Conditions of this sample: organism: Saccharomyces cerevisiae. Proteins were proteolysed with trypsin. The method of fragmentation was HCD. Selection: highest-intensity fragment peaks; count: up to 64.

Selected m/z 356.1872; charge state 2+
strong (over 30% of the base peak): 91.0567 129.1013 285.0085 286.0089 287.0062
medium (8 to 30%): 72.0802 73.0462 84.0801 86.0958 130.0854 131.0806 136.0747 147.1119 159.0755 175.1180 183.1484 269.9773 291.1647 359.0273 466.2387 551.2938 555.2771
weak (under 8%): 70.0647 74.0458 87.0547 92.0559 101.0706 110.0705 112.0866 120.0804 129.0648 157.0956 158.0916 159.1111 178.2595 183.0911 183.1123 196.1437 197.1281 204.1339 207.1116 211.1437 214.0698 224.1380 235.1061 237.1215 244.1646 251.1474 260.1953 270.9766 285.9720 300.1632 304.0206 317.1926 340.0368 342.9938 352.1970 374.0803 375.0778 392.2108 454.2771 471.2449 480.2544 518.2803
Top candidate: GVYTSGK
ID confidence: probable
Calculated mass: 710.3599 Da
Bond coverage: 5 of 6
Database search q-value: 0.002
Residues whose order the peaks leave open: G1-V2
Labelled peaks:
ion	m/z
y1	147.11
y2	204.13
y3	291.16
y4	392.21
y5	555.28
b2	157.10
y1-NH3	130.09
a2	129.10
V immonium	72.08
K-NH3 immonium	84.08
Y immonium	136.07